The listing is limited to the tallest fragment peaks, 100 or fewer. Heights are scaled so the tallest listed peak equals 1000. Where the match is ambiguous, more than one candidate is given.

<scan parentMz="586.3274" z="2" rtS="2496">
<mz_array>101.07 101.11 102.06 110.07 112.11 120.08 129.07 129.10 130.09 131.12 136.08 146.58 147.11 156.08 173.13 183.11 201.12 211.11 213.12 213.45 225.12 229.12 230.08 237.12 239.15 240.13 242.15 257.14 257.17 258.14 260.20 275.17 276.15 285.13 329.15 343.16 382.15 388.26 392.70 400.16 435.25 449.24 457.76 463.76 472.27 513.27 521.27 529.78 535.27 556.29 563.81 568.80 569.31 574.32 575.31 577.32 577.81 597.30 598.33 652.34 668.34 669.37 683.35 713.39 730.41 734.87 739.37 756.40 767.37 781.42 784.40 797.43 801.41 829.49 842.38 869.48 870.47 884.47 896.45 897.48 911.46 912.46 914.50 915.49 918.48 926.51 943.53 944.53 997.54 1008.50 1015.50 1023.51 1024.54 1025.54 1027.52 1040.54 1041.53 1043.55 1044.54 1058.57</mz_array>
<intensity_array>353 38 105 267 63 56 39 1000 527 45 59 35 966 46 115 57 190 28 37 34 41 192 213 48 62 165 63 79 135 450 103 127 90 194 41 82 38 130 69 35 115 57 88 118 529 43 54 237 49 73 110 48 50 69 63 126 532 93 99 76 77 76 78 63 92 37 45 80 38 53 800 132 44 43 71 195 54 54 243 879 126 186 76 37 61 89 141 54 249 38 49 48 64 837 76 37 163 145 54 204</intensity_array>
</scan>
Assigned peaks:
- y1, 147.11
- y2, 275.17
- y3, 388.26
- y5, 574.32
- y6, 730.41
- y7, 829.49
- y8, 943.53
- y8^2, 472.27
- y9, 1058.57
- y9^2, 529.78
- b2, 229.12
- b3, 343.16
- b5, 598.33
- b7, 784.40
- b7^2, 392.70
- b8, 897.48
- b8^2, 449.24
- b9, 1025.54
- b9^2, 513.27
- y1-H2O, 129.10
- y1-NH3, 130.09
- y2-NH3, 258.14
- y6-NH3, 713.39
- y8-NH3, 926.51
- y8-NH3^2, 463.76
- y9-H2O, 1040.54
- y9-NH3, 1041.53
- y9-NH3^2, 521.27
- b2-H2O, 211.11
- b7-NH3, 767.37
- a2, 201.12
- a7, 756.40
- a8, 869.48
- a9, 997.54
- parent-H2O^2, 577.32
- parent-NH3^2, 577.81
- internal DN, 230.08
- internal LQ, 242.15
- internal DNV, 329.15
- Q immonium, 101.07
- K immonium, 101.11
- E immonium, 102.06
Sequence: IDNVRGELQK
Chance of being right: 99%
Other candidates: none in contention
Monoisotopic mass: 1170.6357 Da
Mass error: +3.9 ppm
Intensity explained: 69%
Cleavages seen: 8 of 9
Protein match: Cytoplasmic dynein 1 heavy chain 1 (Dync1h1, Q9JHU4)
Protein's organism: Mus musculus
Measured neutral mass: 1170.640 Da
Order not fixed by the main ion series: G6-E7

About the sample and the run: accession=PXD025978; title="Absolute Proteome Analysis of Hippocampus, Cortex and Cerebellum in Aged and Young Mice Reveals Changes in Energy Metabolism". The sample derives from Mus musculus. Brain regions lysed in SDS; MED FASP digestion with LysC then trypsin without cysteine alkylation; LC-MS/MS on Q Exactive HF; MaxQuant analysis with total protein approach quantification. The sample: strain: C57BL/10J; extract: SDS lysate, MED FASP LysC and trypsin digest. Peptides were generated by digestion with trypsin. MS instrument: Q Exactive HF | fragmentation: HCD.